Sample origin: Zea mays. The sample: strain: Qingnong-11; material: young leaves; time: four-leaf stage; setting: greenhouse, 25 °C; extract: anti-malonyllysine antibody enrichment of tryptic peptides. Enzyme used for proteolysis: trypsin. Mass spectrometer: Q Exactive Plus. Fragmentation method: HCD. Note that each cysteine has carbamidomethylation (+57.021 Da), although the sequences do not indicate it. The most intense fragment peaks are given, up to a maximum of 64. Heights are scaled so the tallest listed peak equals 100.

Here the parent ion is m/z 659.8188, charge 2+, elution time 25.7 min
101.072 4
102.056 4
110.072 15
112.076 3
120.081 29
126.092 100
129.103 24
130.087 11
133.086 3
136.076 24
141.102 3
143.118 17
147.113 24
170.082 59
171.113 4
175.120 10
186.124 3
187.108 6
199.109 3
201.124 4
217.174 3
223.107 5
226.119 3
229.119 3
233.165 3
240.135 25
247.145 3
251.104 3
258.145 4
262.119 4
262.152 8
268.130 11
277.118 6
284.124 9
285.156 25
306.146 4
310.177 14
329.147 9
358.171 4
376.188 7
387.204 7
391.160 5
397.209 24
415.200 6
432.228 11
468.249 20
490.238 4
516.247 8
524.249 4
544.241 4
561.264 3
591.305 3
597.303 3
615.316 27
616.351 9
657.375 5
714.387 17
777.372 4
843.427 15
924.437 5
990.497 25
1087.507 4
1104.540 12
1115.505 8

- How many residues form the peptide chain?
  The peptide is 10 residues long.

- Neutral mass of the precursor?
  Mass (neutral) 1317.623 Da, computed as (m/z − 1.00728) × 2.

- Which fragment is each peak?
  y1 (147.113) | y2 (310.177) | y3 (397.209) | y4 (468.249) | y5 (615.316) | y6 (714.387) | y7 (843.427) | y8 (990.497) | y9 (1104.540) | b2 (329.147) | y1-H2O (129.103) | y1-NH3 (130.087) | y5-H2O (597.303) | y9-NH3 (1087.507) | a1 (187.108) | FAS internal (306.146) | FEV internal (376.188) | NFE internal (391.160) | NFEV internal (490.238) | imm. E (102.056) | imm. F (120.081) | imm. Y (136.076)

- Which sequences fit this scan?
  1. K[+86.0004]NFEVFASYK	confident, 99%

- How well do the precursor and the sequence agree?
  The calculated m/z comes out at 659.8193, for an error of -0.8 ppm.

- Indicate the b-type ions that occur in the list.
  b2.

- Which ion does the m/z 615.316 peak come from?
  Assignment for m/z 615.316: y5, i.e. the last 5 residues (FASYK), charge 1+.

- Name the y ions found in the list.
  y1, y2, y3, y4, y5, y6, y7, y8 and y9.